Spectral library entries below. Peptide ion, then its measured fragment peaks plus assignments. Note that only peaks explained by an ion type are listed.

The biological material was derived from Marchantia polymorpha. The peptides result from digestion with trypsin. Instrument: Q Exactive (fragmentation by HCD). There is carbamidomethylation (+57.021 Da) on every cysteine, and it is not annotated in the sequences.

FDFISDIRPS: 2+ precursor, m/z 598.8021
  120.0813,100 (immonium F)
  674.3485,46 (y6+)
  472.2907,44 (y4+)
  263.1030,39 (b2+)
  235.1077,19 (a2+)
  787.4330,18 (y7+)
  233.1655,17 (int FI-CO)
  410.1715,16 (b3+)
  934.5025,12 (y8+)
  203.1031,9 (y2+)
  587.3156,8 (y5+)
  1049.5271,5 (y9+)
  359.2042,5 (y3+)
  201.1236,5 (int IS)
  261.1606,4 (int FI)
  173.1289,4 (int IS-CO)
  270.1936,3 (int IR)
  316.1516,2 (int ISD)
  342.1797,2 (y3-NH3+)
Confidence: 99%